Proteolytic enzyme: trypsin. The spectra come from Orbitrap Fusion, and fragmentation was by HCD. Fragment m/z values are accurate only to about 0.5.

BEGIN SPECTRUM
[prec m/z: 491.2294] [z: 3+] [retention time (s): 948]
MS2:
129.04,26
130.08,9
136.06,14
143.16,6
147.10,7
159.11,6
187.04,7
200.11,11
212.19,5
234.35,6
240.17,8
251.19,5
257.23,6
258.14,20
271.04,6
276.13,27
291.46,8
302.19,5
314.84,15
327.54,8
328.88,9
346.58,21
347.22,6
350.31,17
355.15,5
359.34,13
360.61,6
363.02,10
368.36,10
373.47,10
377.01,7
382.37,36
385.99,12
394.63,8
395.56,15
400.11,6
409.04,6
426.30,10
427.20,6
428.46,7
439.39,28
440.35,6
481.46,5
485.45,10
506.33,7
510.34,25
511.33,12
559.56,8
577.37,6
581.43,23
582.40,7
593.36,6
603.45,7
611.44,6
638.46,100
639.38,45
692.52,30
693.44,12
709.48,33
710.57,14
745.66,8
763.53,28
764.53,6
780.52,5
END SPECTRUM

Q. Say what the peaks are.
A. 439.39 = y3+ | 510.34 = y4+ | 581.43 = y5+ | 291.46 = y5++ | 638.46 = y6+ | 709.48 = y7+ | 780.52 = y8+ | 506.33 = b4+ | 577.37 = b5+ | 382.37 = b7++ | 359.34 = b3-H2O+ | 373.47 = b7-H2O++ | 276.13 = y2+ or b2+ | 692.52 = b6+ or y7-NH3+ | 763.53 = b7+ or y8-NH3+ | 485.45 = prec-H2O+++ | 136.06 = imm Y | 440.35 = y3+ M+1 | 582.40 = y5+ M+1 | 639.38 = y6+ M+1 | 710.57 = y7+ M+1

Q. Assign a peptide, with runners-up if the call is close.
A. M(ox)KTEADAAGAAYEK
Certainty: 99%

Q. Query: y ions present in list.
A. y3, y4, y5, y6, y7 and y8.

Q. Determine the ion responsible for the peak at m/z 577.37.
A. The annotation at m/z 577.37 is b5+, which stands for the first 5 residues (MKTEA), charge 1+.